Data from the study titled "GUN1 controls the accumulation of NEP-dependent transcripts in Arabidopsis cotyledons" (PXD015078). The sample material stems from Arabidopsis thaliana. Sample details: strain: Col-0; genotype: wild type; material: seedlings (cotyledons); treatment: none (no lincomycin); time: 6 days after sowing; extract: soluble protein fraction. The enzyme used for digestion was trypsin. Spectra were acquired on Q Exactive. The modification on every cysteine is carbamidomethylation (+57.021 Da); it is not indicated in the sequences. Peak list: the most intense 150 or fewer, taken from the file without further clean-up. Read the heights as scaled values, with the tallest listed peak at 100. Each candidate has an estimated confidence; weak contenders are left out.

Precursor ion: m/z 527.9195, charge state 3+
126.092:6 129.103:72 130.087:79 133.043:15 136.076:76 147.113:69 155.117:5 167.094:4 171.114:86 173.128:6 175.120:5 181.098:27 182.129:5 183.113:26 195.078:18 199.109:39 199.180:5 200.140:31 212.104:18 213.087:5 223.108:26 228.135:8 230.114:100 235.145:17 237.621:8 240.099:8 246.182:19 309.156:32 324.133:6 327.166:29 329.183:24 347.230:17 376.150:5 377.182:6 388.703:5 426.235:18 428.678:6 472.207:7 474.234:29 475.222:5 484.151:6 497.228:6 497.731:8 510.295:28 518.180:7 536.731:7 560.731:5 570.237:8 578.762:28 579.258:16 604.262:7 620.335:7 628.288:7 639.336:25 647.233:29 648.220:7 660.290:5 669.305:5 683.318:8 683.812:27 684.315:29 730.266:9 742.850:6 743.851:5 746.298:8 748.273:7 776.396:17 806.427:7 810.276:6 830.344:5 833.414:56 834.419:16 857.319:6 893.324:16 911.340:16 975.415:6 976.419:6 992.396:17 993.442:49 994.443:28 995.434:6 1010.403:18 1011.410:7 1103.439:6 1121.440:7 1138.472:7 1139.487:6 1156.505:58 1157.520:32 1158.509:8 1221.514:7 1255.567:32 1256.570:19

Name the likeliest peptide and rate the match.
PTQVYCGHEYTVK (0.99)

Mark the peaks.
147.113 = y1; 246.182 = y2; 347.230 = y3; 510.295 = y4; 639.336 = y5; 776.396 = y6; 388.703 = y6 2+; 833.414 = y7; 993.442 = y8; 497.228 = y8 2+; 1156.505 = y9; 578.762 = y9 2+; 1255.567 = y10; 628.288 = y10 2+; 742.850 = y12 2+; 199.109 = b2; 327.166 = b3; 426.235 = b4; 472.207 = b8 2+; 536.731 = b9 2+; 129.103 = y1-H2O; 130.087 = y1-NH3; 570.237 = y9-NH3 2+; 683.318 = y11-H2O 2+; 683.812 = y11-NH3 2+; 181.098 = b2-H2O; 309.156 = b3-H2O; 171.114 = a2; 200.140 = internal QV-CO; 212.104 = internal TQ-H2O; 228.135 = internal QV; 230.114 = internal TQ; 324.133 = internal GHE; 329.183 = internal TQV; 518.180 = internal YCGH; 133.043 = immonium C(cam); 136.076 = immonium Y; 684.315 = y11-NH3 2+ isotope; 834.419 = y7 isotope; 994.443 = y8 isotope; 1256.570 = y10 isotope